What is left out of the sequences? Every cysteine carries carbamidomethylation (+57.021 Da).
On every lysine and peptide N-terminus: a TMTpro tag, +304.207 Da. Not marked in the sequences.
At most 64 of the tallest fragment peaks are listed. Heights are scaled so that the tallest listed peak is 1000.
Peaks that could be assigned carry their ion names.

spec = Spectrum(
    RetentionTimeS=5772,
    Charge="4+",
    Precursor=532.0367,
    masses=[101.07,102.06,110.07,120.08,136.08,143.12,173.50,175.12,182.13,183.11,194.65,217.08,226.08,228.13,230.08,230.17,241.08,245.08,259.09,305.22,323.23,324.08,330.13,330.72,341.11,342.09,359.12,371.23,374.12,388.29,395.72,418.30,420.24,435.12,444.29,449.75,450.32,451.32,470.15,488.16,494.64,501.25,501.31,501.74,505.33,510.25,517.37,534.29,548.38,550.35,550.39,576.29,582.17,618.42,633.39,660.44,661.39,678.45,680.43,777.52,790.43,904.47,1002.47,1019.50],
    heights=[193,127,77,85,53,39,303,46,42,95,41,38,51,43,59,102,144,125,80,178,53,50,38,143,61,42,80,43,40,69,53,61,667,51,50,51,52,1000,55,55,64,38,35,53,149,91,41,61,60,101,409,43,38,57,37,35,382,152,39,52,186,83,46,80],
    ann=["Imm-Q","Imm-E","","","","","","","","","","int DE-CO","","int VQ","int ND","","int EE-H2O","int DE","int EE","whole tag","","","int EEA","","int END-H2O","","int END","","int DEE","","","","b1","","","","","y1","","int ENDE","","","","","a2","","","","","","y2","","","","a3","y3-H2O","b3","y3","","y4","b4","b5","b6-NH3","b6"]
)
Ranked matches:
  DIQENDEEAVQVK (0.99)
Chemical formula: C78[13C]14H151N19[15N]4O33
Calculated monoisotopic mass: 2124.1196 Da
Mass error: -0.9 ppm
Share of listed intensity explained: 65%
Bond coverage: 9 of 12
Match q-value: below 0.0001
Protein match: 26S proteasome non-ATPase regulatory subunit 11 (Psmd11, Q8BG32)
Protein positions: 34-46
Taxon: Mus musculus
Neutral mass: 2124.118 Da

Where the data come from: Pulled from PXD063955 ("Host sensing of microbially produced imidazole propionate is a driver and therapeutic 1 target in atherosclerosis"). Biological source: Mus musculus. The sample was digested using trypsin. The mass spectrometer used was Orbitrap Fusion, with HCD as the fragmentation method.